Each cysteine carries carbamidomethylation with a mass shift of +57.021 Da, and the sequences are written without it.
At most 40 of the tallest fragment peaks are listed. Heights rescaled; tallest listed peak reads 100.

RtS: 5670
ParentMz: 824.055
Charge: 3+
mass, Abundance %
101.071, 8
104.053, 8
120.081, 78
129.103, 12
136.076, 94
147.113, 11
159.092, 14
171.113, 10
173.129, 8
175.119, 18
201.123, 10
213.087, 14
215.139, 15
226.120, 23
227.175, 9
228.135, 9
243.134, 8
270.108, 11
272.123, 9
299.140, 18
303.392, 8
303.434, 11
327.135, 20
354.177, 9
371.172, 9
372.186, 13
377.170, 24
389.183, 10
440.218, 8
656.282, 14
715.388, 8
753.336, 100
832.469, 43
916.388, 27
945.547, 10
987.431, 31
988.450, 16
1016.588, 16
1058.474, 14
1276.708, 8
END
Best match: YYLESILNPDGFAAYPCASYR, probable
Modified residues: only the fixed ones
Formula: C114H160N26O34S
Calculated monoisotopic mass: 2469.1311 Da
Share of listed intensity explained: 66%
Protein: Inactive pancreatic lipase-related protein 1 (Pnliprp1, Q5BKQ4)
Location: 287-307
Stretches of unproven order: E4-F12, P16-Y20
Assignments: 175.12 [y1] | 753.34 [y6] | 377.17 [y6^2] | 916.39 [y7] | 987.43 [y8] | 1058.47 [y9] | 327.14 [b2] | 440.22 [b3] | 299.14 [a2] | 173.13 [internal SI-CO] | 201.12 [internal SI] | 213.09 [internal PD] | 215.14 [internal LE-CO] | 227.18 [internal IL] | 228.14 [internal LN] | 243.13 [internal LE] | 270.11 [internal PDG] | 120.08 [imm(F)] | 136.08 [imm(Y)]

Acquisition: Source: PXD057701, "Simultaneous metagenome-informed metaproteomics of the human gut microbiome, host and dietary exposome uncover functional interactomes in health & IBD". Species in the dataset: Homo sapiens and Mus musculus. Enzyme used for proteolysis: trypsin. Which fragmentation method? HCD.